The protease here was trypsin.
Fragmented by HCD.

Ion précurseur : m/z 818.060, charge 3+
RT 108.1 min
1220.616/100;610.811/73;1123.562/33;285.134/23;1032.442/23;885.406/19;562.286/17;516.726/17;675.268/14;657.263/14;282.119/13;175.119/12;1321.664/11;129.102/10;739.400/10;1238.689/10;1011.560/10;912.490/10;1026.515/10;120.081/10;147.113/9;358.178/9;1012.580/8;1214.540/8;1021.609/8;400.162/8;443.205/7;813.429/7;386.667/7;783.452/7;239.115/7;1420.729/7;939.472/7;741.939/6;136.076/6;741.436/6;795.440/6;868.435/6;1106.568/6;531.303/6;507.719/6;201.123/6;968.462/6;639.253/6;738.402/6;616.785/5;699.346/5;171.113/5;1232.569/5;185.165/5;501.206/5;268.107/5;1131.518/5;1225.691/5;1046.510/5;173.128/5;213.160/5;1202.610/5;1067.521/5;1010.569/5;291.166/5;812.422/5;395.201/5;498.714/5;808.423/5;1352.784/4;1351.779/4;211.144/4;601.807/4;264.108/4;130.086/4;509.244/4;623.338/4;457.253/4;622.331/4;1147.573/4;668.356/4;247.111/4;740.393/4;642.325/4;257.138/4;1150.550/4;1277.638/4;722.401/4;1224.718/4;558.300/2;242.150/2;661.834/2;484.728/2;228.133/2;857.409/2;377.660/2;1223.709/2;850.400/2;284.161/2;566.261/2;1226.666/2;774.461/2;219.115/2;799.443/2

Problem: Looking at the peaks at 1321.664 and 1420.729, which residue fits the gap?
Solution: It works out to 99.065, which fits valine (V) (residue mass 99.068).

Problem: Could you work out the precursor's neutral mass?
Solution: By the relation M = (m/z − 1.00728) × 3, M is 2451.158 Da.

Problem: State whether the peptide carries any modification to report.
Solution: Affirmative: oxidation on M9.

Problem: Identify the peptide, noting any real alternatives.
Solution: FHDTSSPLM(+15.99)VTPPSAEAHWAVR - 99%

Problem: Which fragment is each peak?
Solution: 120.081 [F immonium]; 171.113 [int AV]; 173.128 [int VT-CO]; 175.119 [y1]; 201.123 [int VT]; 211.144 [int PL]; 219.115 [int M(+15.99)V-CO]; 247.111 [int M(+15.99)V]; 257.138 [a2]; 285.134 [b2]; 358.178 [int PLM(+15.99)]; 377.660 [b7-H2O(2+)]; 386.667 [b7(2+)]; 400.162 [b3]; 443.205 [b8(2+)]; 501.206 [b4]; 507.719 [b9-H2O(2+)]; 516.726 [b9(2+)]; 531.303 [y4]; 562.286 [y10(2+)]; 566.261 [b10(2+)]; 601.807 [y11-H2O(2+)]; 610.811 [y11(2+)]; 616.785 [b11(2+)]; 657.263 [b6-H2O]; 668.356 [y5]; 675.268 [b6]; 739.400 [y6]; 857.409 [a8]; 868.435 [y7]; 885.406 [b8]; 939.472 [y8]; 1026.515 [y9]; 1032.442 [b9]; 1067.521 [b10-CH4SO]; 1123.562 [y10]; 1131.518 [b10]; 1202.610 [y11-H2O]; 1214.540 [b11-H2O]; 1220.616 [y11]; 1232.569 [b11]; 1321.664 [y12]; 1420.729 [y13]

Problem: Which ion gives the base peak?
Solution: The peak at m/z 1220.616 belongs to y11, i.e. the last 11 residues (PPSAEAHWAVR), charge 1+.

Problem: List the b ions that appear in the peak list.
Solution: b2, b3, b4, b6, b7, b8, b9, b10 and b11.

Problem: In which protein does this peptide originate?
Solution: Epidermal growth factor receptor substrate 15-like 1 (EPS15L1, Q9UBC2), residues 103 to 124.